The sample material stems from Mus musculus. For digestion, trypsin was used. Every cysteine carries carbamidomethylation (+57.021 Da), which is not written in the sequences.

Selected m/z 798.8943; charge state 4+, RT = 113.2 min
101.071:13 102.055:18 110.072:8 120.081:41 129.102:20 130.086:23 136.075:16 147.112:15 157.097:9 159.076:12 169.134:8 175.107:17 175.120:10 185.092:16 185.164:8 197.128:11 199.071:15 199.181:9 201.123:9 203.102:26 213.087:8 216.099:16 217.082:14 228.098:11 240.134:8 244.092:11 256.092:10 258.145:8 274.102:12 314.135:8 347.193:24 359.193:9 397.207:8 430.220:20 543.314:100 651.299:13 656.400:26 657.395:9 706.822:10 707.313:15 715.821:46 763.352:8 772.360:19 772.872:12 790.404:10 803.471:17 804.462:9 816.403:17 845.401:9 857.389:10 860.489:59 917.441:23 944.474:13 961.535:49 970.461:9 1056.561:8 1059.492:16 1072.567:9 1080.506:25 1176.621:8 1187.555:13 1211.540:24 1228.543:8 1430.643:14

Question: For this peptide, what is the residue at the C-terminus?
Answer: Lysine, symbol K.

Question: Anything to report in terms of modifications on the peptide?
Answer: No modification to report.

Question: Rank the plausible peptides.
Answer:
#1 TTEELDRVDQNELVSASESQTGFLPVAEK [very strong, 99%]

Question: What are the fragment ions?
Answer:
y(1)	147.112
y(3)	347.193
y(5)	543.314
y(6)	656.400
y(7)	803.471
y(8)	860.489
y(9)	961.535
y(11)	1176.621
b(2)	203.102
b(7)	845.401
b(8)	944.474
b(9)	1059.492
b(10)	1187.555
b(11) 2+	651.299
b(12)	1430.643
b(12) 2+	715.821
b(13) 2+	772.360
y(1)-H2O	129.102
y(1)-NH3	130.086
y(2)-H2O	258.145
y(10)-NH3	1072.567
y(16)-H2O 2+	816.403
b(2)-H2O	185.092
b(3)-H2O	314.135
b(12)-H2O 2+	706.822
b(12)-NH3 2+	707.313
b(13)-H2O 2+	763.352
a(2)	175.107
internal-SA	159.076
internal-PV-CO	169.134
internal-PV	197.128
internal-SE-H2O	199.071
internal-SQ	216.099
internal-SE	217.082
internal-DQ	244.092
internal-PVAE	397.207
imm Q	101.071
imm E	102.055
imm F	120.081

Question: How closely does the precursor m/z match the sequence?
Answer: Taking 798.8940 as the calculated m/z, the error equals +0.3 ppm.